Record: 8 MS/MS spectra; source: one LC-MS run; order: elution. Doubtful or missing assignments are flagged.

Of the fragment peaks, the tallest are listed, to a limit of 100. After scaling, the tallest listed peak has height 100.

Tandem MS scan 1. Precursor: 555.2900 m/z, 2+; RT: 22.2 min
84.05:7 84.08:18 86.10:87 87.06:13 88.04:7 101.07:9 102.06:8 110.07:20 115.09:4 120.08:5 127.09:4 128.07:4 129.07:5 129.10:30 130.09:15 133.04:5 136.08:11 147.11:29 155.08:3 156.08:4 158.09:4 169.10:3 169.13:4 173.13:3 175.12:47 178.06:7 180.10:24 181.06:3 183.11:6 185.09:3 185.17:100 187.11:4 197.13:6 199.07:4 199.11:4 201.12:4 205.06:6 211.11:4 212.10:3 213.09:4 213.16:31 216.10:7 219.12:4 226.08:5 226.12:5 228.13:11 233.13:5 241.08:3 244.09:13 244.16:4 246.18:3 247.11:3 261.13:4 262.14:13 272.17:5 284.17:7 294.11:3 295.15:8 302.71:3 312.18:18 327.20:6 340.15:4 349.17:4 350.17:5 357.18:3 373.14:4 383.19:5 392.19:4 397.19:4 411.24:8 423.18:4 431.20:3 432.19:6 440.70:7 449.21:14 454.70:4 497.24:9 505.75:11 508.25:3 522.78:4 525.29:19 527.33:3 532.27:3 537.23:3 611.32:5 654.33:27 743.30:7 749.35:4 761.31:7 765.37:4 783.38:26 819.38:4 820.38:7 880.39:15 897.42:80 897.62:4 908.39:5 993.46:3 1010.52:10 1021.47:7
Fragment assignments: immonium E-H2O at 84.05 | immonium L/I at 86.10 | immonium N at 87.06 | immonium E at 102.06 | immonium H at 110.07 | y1-NH3 at 158.09 | y1 at 175.12 | a2 at 185.17 | b2 at 213.16 | NE-CO internal at 216.10 | NE-H2O internal at 226.08 | LN internal at 228.13 | NE internal at 244.09 | y2-NH3 at 295.15 | y2 at 312.18 | b3 at 327.20 | LNE internal at 357.18 | NEE internal at 373.14 | y6-H2O^2+ at 383.19 | y6^2+ at 392.19 | y3 at 411.24 | y7-NH3^2+ at 440.70 | y7^2+ at 449.21 | y8-NH3^2+ at 497.24 | y8^2+ at 505.75 | y4 at 525.29 | y5 at 654.33 | y6-H2O at 765.37 | y6 at 783.38 | y7-NH3 at 880.39 | y7 at 897.42
Candidate peptides:
1. VLNEENVHR (99%)
Modified residues: none
Chemical formula: C46H76N16O16
Bonds covered: 8 of 8
Measured neutral mass: 1108.565 Da
Order not shown by the fragments: none

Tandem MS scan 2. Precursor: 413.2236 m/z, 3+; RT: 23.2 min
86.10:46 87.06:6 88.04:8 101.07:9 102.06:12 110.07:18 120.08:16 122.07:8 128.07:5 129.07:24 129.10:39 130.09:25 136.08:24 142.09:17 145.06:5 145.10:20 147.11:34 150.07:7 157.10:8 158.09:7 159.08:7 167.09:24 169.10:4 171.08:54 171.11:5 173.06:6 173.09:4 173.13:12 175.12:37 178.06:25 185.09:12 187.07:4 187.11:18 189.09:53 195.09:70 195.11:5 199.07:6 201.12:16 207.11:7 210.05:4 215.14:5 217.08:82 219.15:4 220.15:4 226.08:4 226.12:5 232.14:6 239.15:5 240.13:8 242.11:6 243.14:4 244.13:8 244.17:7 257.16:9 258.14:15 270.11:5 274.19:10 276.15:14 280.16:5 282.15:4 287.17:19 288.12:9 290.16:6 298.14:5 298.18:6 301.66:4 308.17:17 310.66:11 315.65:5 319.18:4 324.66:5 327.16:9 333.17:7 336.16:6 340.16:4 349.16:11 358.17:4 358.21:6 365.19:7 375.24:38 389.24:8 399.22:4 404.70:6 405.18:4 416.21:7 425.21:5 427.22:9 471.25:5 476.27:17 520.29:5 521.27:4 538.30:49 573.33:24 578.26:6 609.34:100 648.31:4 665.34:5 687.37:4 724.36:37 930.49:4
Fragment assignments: immonium L/I at 86.10 | immonium N at 87.06 | immonium E at 102.06 | immonium H at 110.07 | y1-H2O at 129.10 | y1-NH3 at 130.09 | y1 at 147.11 | a2 at 167.09 | b2 at 195.09 | y2-H2O at 258.14 | y2 at 276.15 | PSL-H2O internal at 280.16 | y5^2+ at 287.17 | b3-H2O at 290.16 | PSL internal at 298.18 | b3 at 308.17 | b6-NH3^2+ at 324.66 | b6^2+ at 333.17 | b4 at 365.19 | y3 at 389.24 | b8-H2O^2+ at 416.21 | b8^2+ at 425.21 | PSLE internal at 427.22 | LGK[Carboxymethyl]N internal at 471.25 | y4 at 476.27 | y5 at 573.33 | b6-NH3 at 648.31 | b6 at 665.34 | y6 at 687.37 | y8 at 930.49
Candidate peptides:
1. GHLGK[Carboxymethyl]NPSLEK (75%)
Measured neutral mass: 1236.649 Da

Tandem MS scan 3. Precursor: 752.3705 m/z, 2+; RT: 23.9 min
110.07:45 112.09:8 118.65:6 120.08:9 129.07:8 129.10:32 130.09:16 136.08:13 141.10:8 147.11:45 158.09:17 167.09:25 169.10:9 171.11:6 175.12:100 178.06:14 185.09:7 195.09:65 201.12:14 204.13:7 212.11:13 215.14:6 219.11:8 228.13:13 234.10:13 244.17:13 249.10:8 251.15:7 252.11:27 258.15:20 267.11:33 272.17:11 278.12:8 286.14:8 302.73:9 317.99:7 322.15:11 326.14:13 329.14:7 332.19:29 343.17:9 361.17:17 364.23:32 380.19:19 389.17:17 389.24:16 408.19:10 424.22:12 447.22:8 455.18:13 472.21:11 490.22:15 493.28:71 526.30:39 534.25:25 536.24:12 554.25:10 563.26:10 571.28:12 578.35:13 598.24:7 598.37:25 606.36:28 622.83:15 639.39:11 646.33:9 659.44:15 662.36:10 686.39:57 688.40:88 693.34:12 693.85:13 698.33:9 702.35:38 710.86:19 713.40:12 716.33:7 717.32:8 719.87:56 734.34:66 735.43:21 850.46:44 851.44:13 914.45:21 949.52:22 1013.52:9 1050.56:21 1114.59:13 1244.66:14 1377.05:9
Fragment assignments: immonium H at 110.07 | immonium R-NH3 at 112.09 | y1-NH3 at 158.09 | a2 at 167.09 | y1 at 175.12 | b2 at 195.09 | b3-H2O at 234.10 | b3 at 252.11 | b6-H2O^2+ at 286.14 | a4 at 361.17 | y6-H2O^2+ at 380.19 | b4 at 389.17 | b5-H2O at 472.21 | b5 at 490.22 | b6-H2O at 571.28 | y5-CH4SO at 598.37 | y11-NH3^2+ at 646.33 | y5 at 662.36 | y6-CH4SO at 713.40 | precursor-CH4SO^2+ at 719.87 | y7 at 914.45 | y8-CH4SO at 949.52 | y8 at 1013.52 | y9-CH4SO at 1050.56 | y9 at 1114.59 | y11-CH4SO at 1244.66
Candidate peptides:
1. GHGHTVHDM[Oxidation]INLR with an M+1 precursor (99%)
Modified residues: oxidation on M9
Chemical formula: C62H99N23O19S
Bonds covered: 7 of 12
Measured neutral mass: 1502.726 Da (M+1 peak)
Order not shown by the fragments: G1-H2, H7-D8, M9-L12

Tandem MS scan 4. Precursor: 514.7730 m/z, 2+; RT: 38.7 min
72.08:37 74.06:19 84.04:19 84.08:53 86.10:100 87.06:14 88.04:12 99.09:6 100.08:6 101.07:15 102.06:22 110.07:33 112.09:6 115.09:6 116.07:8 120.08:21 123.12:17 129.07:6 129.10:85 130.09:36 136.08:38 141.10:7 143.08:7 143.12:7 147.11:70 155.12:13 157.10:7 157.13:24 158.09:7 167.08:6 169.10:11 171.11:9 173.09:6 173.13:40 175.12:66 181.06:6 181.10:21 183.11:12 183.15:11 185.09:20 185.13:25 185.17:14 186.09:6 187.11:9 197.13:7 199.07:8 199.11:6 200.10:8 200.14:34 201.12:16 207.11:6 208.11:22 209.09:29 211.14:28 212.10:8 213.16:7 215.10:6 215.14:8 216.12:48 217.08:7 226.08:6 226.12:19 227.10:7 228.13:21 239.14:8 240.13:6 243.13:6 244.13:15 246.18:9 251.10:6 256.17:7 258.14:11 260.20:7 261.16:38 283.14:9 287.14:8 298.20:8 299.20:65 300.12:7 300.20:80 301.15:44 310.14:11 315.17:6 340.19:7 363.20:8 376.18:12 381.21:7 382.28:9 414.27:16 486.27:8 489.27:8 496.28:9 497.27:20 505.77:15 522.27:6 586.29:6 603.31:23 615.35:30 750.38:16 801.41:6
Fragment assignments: immonium V at 72.08 | immonium T at 74.06 | immonium Q-NH3 at 84.04 | immonium K-NH3 at 84.08 | immonium L/I at 86.10 | immonium N at 87.06 | a1 at 101.07 | y1-H2O at 129.10 | y1-NH3 at 130.09 | y1 at 147.11 | b2-H2O at 208.11 | b2-NH3 at 209.09 | b2 at 226.12 | y2-NH3 at 244.13 | y2 at 261.16 | b3-NH3 at 310.14 | TVN internal at 315.17 | y3 at 376.18 | y4 at 489.27 | precursor-H2O^2+ at 505.77 | b5-H2O at 522.27 | y5-NH3 at 586.29 | y5 at 603.31 | b7-H2O at 750.38
Candidate peptides:
1. QPTVNLN[Deamidated]NK (98%)
Modified residues: deamidation on N7
Chemical formula: C43H73N13O16
Bonds covered: 6 of 8
Measured neutral mass: 1027.531 Da
Order not shown by the fragments: Q1-P2, T3-V4

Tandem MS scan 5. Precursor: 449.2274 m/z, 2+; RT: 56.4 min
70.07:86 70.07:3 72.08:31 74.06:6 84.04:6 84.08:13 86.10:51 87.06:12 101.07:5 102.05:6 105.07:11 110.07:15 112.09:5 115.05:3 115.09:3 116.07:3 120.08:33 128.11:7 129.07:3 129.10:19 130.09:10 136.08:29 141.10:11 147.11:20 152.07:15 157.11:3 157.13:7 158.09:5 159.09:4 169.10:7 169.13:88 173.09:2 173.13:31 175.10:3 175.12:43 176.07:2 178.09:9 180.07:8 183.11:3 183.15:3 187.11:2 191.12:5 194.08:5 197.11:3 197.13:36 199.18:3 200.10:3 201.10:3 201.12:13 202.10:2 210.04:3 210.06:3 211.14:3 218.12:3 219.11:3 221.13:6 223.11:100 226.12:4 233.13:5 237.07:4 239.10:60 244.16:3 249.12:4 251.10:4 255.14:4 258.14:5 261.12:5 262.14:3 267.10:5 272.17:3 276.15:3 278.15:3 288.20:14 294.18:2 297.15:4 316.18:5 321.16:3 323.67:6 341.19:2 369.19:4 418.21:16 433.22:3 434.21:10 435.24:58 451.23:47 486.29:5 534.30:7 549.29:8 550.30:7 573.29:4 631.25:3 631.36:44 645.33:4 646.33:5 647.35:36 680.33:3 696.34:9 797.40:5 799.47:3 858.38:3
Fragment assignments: immonium P at 70.07 | immonium V at 72.08 | immonium R-NH3 at 112.09 | immonium Y at 136.08 | y1-H2O at 157.11 | y1-NH3 at 158.09 | y1 at 175.12 | a2 at 223.11 | b2 at 251.10 | y2-NH3 at 321.16 | y3-H2O at 433.22 | y3-NH3 at 434.21 | y3 at 451.23 | y4 at 550.30 | y5 at 647.35
Candidate peptides:
1. SYPVP[Oxidation]YR (55%)
2. SYP[Oxidation]VPYR (5%)
Measured neutral mass: 896.440 Da

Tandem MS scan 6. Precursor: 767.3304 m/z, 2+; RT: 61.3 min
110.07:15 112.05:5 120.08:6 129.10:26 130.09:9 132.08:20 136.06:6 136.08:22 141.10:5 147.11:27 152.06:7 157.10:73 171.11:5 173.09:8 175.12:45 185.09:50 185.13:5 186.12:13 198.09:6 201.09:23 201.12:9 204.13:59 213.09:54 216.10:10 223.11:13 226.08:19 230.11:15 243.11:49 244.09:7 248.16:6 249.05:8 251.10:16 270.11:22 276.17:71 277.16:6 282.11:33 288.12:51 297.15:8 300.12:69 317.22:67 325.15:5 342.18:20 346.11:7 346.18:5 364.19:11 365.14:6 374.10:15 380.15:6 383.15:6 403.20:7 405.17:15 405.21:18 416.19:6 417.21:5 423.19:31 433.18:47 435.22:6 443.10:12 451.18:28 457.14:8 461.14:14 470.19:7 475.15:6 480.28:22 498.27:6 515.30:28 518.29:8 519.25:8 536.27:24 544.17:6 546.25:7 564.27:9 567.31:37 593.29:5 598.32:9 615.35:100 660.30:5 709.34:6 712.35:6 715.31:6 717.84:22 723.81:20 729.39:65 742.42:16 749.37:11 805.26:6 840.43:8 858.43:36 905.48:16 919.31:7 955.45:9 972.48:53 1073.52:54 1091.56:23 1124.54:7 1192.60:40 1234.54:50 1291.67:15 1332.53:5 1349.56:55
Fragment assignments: none made
Candidate peptides: no reliable match
Measured neutral mass: 1532.646 Da

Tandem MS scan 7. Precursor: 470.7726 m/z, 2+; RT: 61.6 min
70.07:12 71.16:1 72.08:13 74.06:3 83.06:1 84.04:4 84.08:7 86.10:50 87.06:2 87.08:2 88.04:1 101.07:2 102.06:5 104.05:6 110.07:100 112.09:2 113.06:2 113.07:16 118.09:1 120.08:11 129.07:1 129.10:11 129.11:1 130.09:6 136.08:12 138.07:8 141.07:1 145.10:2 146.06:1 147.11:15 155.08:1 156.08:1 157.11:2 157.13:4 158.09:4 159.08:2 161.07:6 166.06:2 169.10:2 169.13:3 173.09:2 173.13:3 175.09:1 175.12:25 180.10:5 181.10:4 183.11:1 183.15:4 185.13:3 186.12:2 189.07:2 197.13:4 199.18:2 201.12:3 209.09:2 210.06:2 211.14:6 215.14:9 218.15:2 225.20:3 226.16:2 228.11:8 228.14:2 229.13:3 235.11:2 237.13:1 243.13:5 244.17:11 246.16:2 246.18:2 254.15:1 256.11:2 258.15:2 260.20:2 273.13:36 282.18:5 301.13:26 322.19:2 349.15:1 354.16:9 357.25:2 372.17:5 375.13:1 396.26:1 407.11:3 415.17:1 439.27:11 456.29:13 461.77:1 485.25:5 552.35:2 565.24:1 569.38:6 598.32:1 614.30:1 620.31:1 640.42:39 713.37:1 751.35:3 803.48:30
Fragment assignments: immonium P at 70.07 | immonium L/I at 86.10 | immonium H at 110.07 | immonium R-NH3 at 112.09 | immonium R at 129.11 | immonium Y at 136.08 | y1-H2O at 157.11 | AL-CO internal at 157.13 | y1-NH3 at 158.09 | y1 at 175.12 | LP-CO internal at 183.15 | AL internal at 185.13 | LP internal at 211.14 | y2-NH3 at 229.13 | YA internal at 235.11 | b4^2+ at 243.13 | y2 at 246.16 | a2 at 273.13 | ALP internal at 282.18 | b2 at 301.13 | b3-H2O at 354.16 | b3 at 372.17 | y4-NH3 at 439.27 | y4 at 456.29 | precursor-H2O^2+ at 461.77 | b4 at 485.25 | y5-NH3 at 552.35 | y5 at 569.38 | y6 at 640.42 | y7 at 803.48
Candidate peptides:
1. HYALPLAR (99%)
Modified residues: none
Chemical formula: C44H69N13O10
Bonds covered: 6 of 7
Measured neutral mass: 939.531 Da
Order not shown by the fragments: P5-L6

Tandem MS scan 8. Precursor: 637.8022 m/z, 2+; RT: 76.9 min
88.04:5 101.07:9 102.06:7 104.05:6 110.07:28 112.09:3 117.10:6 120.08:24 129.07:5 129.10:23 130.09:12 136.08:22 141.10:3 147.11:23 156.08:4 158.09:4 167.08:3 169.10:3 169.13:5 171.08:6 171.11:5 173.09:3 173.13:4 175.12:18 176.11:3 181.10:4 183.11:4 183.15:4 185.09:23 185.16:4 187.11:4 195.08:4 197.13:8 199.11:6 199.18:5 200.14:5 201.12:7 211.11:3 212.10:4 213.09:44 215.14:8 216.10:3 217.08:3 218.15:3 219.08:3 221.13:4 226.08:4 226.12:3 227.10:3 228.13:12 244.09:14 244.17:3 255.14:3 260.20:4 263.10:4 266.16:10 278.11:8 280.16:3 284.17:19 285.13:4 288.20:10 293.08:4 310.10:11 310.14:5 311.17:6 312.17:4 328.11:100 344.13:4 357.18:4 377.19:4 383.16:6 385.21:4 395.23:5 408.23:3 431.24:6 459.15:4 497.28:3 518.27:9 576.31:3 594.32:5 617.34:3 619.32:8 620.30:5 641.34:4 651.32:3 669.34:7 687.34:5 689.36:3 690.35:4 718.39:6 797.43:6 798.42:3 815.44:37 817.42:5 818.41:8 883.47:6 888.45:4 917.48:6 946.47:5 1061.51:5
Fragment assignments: a1 at 88.04 | immonium M at 104.05 | immonium H at 110.07 | immonium F at 120.08 | y1-H2O at 129.10 | y1-NH3 at 130.09 | y1 at 147.11 | VS-H2O internal at 169.10 | PT-CO internal at 171.11 | TV-CO internal at 173.13 | PT-H2O internal at 181.10 | TV-H2O internal at 183.11 | a2 at 185.09 | VS internal at 187.11 | b2-H2O at 195.08 | PT internal at 199.11 | TV internal at 201.12 | b2 at 213.09 | y2-H2O at 266.16 | y2 at 284.17 | FH internal at 285.13 | b3-H2O at 310.10 | b3 at 328.11 | PDM internal at 344.13 | PTVS internal at 385.21 | y7^2+ at 408.23 | y3 at 431.24 | b4 at 459.15 | y4 at 518.27 | y5 at 617.34 | PTVSFH internal at 669.34 | y6 at 718.39 | y7-H2O at 797.43 | y7-NH3 at 798.42 | y7 at 815.44 | y8 at 946.47 | y9 at 1061.51
Candidate peptides:
1. DPDMPTVSFHK with an M+1 precursor (99%)
Modified residues: none
Chemical formula: C56H84N14O18S
Bonds covered: 9 of 10
Measured neutral mass: 1273.590 Da (M+1 peak)
Order not shown by the fragments: D1-P2

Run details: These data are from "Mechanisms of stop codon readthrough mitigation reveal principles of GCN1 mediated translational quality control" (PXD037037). The study's record names Caenorhabditis elegans and Homo sapiens. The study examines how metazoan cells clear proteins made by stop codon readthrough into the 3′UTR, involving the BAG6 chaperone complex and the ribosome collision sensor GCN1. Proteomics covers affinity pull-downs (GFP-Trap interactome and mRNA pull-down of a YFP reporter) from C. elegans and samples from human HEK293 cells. Peptides were generated by digestion with trypsin. How were the spectra acquired? On Q Exactive HF, using HCD.